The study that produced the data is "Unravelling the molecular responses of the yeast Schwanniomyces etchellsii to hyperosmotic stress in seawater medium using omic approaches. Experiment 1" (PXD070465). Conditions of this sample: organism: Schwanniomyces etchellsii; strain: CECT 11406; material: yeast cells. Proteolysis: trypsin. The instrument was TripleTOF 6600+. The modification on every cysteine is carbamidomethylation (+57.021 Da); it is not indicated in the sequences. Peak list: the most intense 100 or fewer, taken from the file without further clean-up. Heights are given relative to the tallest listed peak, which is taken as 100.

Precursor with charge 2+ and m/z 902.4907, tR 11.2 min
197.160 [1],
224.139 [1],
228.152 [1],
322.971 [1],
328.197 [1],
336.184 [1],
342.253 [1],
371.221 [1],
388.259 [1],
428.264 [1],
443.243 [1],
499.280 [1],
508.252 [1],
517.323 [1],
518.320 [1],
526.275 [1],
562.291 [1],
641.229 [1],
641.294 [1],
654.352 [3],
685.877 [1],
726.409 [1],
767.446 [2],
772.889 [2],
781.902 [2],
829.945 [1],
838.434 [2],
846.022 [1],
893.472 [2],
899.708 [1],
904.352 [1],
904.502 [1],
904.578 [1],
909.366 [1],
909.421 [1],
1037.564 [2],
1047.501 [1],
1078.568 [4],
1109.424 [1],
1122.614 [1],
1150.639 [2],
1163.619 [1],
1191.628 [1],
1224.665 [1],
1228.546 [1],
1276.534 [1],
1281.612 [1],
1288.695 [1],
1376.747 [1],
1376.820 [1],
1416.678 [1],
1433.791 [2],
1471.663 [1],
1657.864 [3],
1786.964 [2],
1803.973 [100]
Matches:
#1 KLEGGQISSHIHEQLK	probable, 90%
Mods: none | Monoisotopic mass: 1802.9639 Da | Error: +1.6 ppm | Matched intensity: 83% | Bond coverage: 11 of 15 | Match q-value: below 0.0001
What each peak is: 388.259 y3, 654.352 y5, 767.446 y6, 904.502 y7, 1078.568 y9, 1191.628 y10, 1376.747 y12, 781.902 y14^2+, 838.434 y15^2+, 726.409 b7, 1150.639 b11, 772.889 b14^2+, 1657.864 b15, 499.280 y4-H2O, 893.472 p-H2O^2+, 1803.973 p